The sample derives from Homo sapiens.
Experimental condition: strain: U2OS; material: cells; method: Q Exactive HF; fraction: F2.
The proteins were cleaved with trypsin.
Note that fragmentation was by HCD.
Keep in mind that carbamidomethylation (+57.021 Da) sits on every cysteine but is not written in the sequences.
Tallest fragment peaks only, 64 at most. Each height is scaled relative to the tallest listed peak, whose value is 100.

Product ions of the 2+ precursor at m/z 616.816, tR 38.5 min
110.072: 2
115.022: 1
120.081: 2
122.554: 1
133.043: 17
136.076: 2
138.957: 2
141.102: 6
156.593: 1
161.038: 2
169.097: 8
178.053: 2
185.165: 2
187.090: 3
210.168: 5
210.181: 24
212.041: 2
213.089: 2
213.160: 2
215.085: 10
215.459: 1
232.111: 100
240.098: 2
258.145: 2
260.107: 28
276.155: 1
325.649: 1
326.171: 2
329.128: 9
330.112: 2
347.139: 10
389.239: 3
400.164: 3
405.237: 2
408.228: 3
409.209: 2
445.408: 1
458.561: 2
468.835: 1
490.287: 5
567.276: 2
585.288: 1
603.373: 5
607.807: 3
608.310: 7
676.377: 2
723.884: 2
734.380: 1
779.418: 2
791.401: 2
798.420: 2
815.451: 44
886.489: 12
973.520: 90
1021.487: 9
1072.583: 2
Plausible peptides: {"CVSAPDLTIEK": "very high"}
Mods: only the fixed ones
Theoretical neutral mass: 1231.6118 Da
Protein's organism: Homo sapiens
Neutral mass: 1231.617 Da
Order not shown by the fragments: P5-D6, E10-K11
Identified fragments: 232.111: a2 | 973.520: y9 | 815.451: y7 | 260.107: b2 | 133.043: a1 | 886.489: y8 | 347.139: b3 | 329.128: b3-H2O | 169.097: AP internal | 141.102: AP-CO internal | 603.373: y5 | 490.287: y4 | 400.164: b4-H2O | 607.807: prec-H2O(2+) | 389.239: y3 | 408.228: y7(2+) | 326.171: PDL internal | 1072.583: y10 | 798.420: y7-NH3 | 213.089: PD internal | 258.145: y2-H2O | 276.155: y2